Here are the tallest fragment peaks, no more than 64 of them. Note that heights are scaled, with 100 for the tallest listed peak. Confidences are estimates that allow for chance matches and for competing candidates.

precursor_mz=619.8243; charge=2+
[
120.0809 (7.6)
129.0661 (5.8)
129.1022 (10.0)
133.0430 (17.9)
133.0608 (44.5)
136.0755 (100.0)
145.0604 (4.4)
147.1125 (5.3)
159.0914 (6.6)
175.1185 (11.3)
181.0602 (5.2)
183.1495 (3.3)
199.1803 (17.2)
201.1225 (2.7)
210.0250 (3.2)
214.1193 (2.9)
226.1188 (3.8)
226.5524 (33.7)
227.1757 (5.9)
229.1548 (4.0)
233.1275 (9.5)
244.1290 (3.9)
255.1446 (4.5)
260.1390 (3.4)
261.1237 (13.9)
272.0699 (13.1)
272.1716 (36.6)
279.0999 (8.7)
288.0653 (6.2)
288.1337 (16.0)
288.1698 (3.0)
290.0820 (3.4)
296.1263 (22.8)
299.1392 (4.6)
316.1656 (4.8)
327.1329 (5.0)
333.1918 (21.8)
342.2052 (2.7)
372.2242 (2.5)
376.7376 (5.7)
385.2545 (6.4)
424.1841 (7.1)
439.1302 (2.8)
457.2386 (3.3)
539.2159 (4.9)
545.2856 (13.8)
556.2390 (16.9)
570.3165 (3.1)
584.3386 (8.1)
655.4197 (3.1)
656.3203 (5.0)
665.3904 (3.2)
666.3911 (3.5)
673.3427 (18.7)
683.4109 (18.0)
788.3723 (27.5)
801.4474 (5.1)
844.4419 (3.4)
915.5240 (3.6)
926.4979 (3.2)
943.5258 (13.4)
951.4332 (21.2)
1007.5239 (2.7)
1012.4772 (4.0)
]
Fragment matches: y1 at 133.0608, immonium Y at 136.0755, a2 at 199.1803, int NV at 214.1193, b2 at 227.1757, int PY-CO at 233.1275, int DK at 244.1290, int PY at 261.1237, y2-NH3 at 279.0999, y2 at 296.1263, int YY-CO at 299.1392, int YY at 327.1329, b3 at 342.2052, int PYY at 424.1841, int DKNV at 457.2386, y4-NH3 at 539.2159, b9-NH3 2+ at 545.2856, y4 at 556.2390, b5 at 584.3386, b6-H2O at 665.3904, b6-NH3 at 666.3911, b6 at 683.4109, b8-NH3 at 926.4979, b8 at 943.5258, y8 at 1012.4772
Putative peptide: LLDKNVPYYN
Match confidence: 0.99
Chemical formula: C58H87N13O17
Calculated monoisotopic mass: 1237.6343 Da
Matched intensity: 49%
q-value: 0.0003
Source protein: Diguanylate cyclase (CBS1_03215, A0ABX5QQU9)
Organism: Fervidobacterium changbaicum
Neutral mass: 1237.634 Da
Specificity: one end was not made by the enzyme

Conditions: Source species: Fervidobacterium changbaicum. Experimental condition: strain: CBS-1; genome: CP026721. Proteins were proteolysed with trypsin. Note that the instrument was Orbitrap Exploris 480.